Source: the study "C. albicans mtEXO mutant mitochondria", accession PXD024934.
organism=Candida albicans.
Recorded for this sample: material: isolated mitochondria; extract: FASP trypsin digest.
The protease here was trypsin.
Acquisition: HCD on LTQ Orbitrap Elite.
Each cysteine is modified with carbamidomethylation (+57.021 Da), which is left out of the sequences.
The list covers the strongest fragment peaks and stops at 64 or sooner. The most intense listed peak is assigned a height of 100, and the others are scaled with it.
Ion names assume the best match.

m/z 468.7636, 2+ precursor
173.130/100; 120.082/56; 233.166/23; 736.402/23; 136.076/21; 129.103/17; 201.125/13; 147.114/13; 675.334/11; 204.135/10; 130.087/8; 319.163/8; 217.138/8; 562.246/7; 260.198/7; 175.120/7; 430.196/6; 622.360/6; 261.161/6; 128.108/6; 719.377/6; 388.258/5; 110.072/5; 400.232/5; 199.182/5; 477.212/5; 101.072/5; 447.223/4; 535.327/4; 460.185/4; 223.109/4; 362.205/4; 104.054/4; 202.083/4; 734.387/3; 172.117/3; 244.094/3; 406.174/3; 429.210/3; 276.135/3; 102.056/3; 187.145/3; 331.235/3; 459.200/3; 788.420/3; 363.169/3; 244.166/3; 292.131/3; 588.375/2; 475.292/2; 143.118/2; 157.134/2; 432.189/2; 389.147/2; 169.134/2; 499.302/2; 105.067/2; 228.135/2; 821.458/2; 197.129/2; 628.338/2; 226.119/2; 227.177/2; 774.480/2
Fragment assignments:
  147.114 y1+
  260.198 y2+
  331.235 y3+
  388.258 y4+
  535.327 y5+
  622.360 y6+
  736.402 y7+
  201.125 b2+
  129.103 y1-H2O+
  130.087 y1-NH3+
  719.377 y7-NH3+
  173.130 a2+
  202.083 internal-NS
  228.135 internal-IN
  276.135 internal-FGA
  292.131 internal-SFG
  363.169 internal-SFGA
  406.174 internal-NSFG
  120.082 imm(F)
Hits:
1. SINSFGAIK | 99%
Elemental formula: C42H69N11O13 | Precursor mass error: +5.3 ppm | Cleavages seen: 7 of 8 | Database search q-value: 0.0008 | Species: Candida albicans